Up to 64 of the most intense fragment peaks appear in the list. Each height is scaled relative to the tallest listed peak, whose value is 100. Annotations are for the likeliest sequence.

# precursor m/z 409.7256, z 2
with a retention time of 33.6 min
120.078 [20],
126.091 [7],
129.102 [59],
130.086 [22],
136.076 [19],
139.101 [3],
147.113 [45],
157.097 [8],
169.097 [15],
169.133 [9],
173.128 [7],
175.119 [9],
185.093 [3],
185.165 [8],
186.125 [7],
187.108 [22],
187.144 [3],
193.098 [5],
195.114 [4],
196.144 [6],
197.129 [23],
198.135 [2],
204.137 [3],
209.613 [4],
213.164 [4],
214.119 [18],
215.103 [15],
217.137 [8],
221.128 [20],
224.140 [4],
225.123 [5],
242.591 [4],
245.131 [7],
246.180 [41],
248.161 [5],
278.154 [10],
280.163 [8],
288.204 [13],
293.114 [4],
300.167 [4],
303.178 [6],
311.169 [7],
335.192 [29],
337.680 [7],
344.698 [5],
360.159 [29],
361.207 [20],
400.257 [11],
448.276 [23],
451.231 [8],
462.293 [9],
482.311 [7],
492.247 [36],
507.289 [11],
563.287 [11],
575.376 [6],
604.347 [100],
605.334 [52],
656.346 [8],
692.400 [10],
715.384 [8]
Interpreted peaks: y_1 +K = 147.113, y_2 +V = 246.180, y_3 +D = 361.207, y_4 +M = 492.247, y_5 +I = 605.334, b_3 +GGV = 214.119, y_1-H2O = 129.102, y_1-NH3 = 130.086, a_3 = 186.125, int IMD = 360.159
ID: GGVIMDVK
Estimated probability: 98%
Calculated mass: 817.4368 Da; Neutral mass: 817.437 Da; Order not fixed by the main ion series: G1-V3

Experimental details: The sample was sourced from Plasmodium falciparum 3D7. Recorded for this sample: strain: 3D7; material: schizont-stage parasites (saponin-lysed infected erythrocytes); treatment: vehicle (DMSO); time: 11 hours labelling, 34 to 45 hours post-invasion; medium: RPMI 1640 with Albumax II; extract: YnMyr-labelled proteins, neutravidin enriched. Enzymatic digestion was performed using trypsin. Acquisition was done on Q Exactive.